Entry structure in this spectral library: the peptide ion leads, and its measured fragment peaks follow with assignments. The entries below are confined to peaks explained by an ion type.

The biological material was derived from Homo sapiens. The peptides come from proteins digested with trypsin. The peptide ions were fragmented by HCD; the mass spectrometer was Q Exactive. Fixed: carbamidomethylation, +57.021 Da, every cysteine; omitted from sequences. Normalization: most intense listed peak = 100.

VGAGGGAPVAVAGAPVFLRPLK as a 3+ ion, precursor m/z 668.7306
120.081 = 44 immonium F
129.102 = 61 a2
130.086 = 17 y1-NH3
147.113 = 24 y1
157.097 = 48 b2
169.134 = 24 internal PV-CO
197.128 = 19 internal PV
228.134 = 16 b3
243.109 = 15 internal GAGG
268.166 = 27 internal APV
367.234 = 15 internal PVAV
485.315 = 23 y8++
737.393 = 35 b10
767.976 = 41 y15++
773.501 = 27 y6
969.623 = 100 y8
1040.655 = 12 y9
1097.681 = 57 y10
1168.718 = 63 y11
1267.788 = 23 y12
1338.823 = 18 y13
1534.955 = 11 y15
P(correct): 0.99

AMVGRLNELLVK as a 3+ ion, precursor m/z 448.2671
104.053 = 11 immonium M
129.102 = 45 y1-H2O
130.086 = 29 y1-NH3
147.113 = 50 y1
175.090 = 85 a2
203.085 = 26 b2
228.170 = 5 y2-H2O
246.181 = 29 y2
359.265 = 5 y3
521.324 = 36 y9++
570.857 = 100 y10++
636.378 = 16 y11++
966.608 = 17 y8-H2O
P(correct): 0.99

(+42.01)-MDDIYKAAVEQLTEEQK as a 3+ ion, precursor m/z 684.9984
101.071 = 16 immonium Q
102.055 = 23 immonium E
104.053 = 40 immonium M
129.102 = 55 y1-H2O
136.076 = 21 immonium Y
146.063 = 65 a1
147.113 = 17 y1
174.058 = 78 b1
258.145 = 21 y2-NH3
275.171 = 23 y2
292.165 = 26 internal YK
344.145 = 19 internal DDI
386.203 = 20 y3-H2O
404.112 = 43 b3
404.213 = 17 y3
489.201 = 20 a4
517.196 = 44 b4
533.256 = 27 y4
634.303 = 100 y5
680.258 = 19 b5
747.386 = 63 y6
858.421 = 27 y7-NH3
875.445 = 29 y7
879.390 = 36 b7
950.427 = 43 b8
1004.487 = 34 y8
1103.556 = 16 y9
1174.593 = 21 y10
1245.632 = 28 y11
P(correct): 0.99